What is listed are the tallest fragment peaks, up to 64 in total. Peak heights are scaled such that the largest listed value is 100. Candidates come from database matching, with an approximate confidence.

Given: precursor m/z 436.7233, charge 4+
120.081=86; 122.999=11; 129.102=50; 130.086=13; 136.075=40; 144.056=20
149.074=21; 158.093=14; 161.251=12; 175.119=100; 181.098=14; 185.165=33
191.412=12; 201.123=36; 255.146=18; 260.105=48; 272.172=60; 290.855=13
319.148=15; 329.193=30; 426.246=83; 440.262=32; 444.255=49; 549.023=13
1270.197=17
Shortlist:
1. MQILNHMMSTIATPR (prob. 0.90)
PTMs: none
Elemental formula: C73H126N22O21S3
Calculated monoisotopic mass: 1742.8630 Da
Precursor error: +0.6 ppm
Intensity explained: 44%
Protein match: Polyribonucleotide nucleotidyltransferase (pnp, A0A0B6AVR9)
Residues: 532-546
Protein's organism: Priestia megaterium
Order taken from the database: M1-Q2, I3-I11, A12-T13
Marked peaks:
120.081=86 ?; 122.999=11 ?; 129.102=50 ?; 130.086=13 ?; 136.075=40 ?; 144.056=20 ?
149.074=21 ?; 158.093=14 y1-NH3; 161.251=12 ?; 175.119=100 y1; 181.098=14 ?; 185.165=33 ?
191.412=12 ?; 201.123=36 ?; 255.146=18 y2-NH3; 260.105=48 b2; 272.172=60 y2; 290.855=13 ?
319.148=15 ?; 329.193=30 ?; 426.246=83 y4-H2O; 440.262=32 ?; 444.255=49 y4; 549.023=13 ?
1270.197=17 ?

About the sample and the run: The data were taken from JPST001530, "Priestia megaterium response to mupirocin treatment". Biological source: Priestia megaterium NBRC 15308 = ATCC 14581. Experimental condition: strain: NBRC 15308 (ATCC 14581). The protease used was trypsin. Spectrometer: Q Exactive.